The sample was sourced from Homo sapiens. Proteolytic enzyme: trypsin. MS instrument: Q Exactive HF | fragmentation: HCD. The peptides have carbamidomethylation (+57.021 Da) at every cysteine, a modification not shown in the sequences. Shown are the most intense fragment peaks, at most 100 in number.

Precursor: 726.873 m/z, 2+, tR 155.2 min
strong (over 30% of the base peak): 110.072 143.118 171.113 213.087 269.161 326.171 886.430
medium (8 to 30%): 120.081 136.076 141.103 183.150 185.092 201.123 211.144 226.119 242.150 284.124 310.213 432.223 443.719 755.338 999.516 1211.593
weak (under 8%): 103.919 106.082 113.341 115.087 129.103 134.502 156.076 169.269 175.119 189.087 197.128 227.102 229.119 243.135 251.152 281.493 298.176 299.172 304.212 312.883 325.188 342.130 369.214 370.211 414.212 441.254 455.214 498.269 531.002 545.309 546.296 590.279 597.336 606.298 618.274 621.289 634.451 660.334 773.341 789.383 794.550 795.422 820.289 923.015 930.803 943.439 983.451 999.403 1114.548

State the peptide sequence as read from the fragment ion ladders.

In neutral form, the 2+ precursor at m/z 726.873 has a mass of 1451.731 Da.

For the y series, read from the C-terminus and start from water plus a proton (19.018):
y2 269.161: +250.143 = tentatively H + L/I, order unknown
y3 432.223: +163.062 = Y
y4 545.309: +113.086 = L/I
y5 660.334: +115.025 = D
y6 789.383: +129.049 = E
y7 886.430: +97.047 = P
y8 999.516: +113.086 = L/I
y9 1114.548: +115.032 = D
y10 1211.593: +97.045 = P
Last y -> MH+ (whole peptide): 241.15 = tentatively L/I + Q, order unknown

The b series goes from the N-terminus, and its starting value is a proton (1.007):
b2 171.113: +170.106 = tentatively A + V, or G + L/I, order unknown
b3 242.150: +71.037 = A

Combined: {170.106}APDLPEDLY{250.143}. These steps give only the mass of each gap. Leu and Ile weigh the same, so both are written L.

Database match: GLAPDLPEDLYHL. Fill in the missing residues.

GL accounts for the 170.106 gap (calc. 170.106).
HL accounts for the 250.143 gap (calc. 250.143).
Total: 1451.730 Da calculated, 1451.731 Da from the precursor.

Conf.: confident
Assignments: H immonium at 110.072, Y immonium at 136.076, a2 at 143.118, b2 at 171.113, internal LP-CO at 183.150, internal PD-CO at 185.092, internal DL-CO at 201.123, internal LP at 211.144, internal PD at 213.087, internal PE at 227.102, internal DL at 229.119, b3 at 242.150, y2-H2O at 251.152, y2 at 269.161, internal APD at 284.124, internal PDL at 326.171, internal PED at 342.130, y3-H2O at 414.212, y3 at 432.223, y7++ at 443.719, internal DLPE at 455.214, y4 at 545.309, y10++ at 606.298, internal PEDLY at 618.274, y5 at 660.334, internal PEDLYH at 755.338, y6 at 789.383, y7 at 886.430, y8 at 999.516, y9 at 1114.548, y10 at 1211.593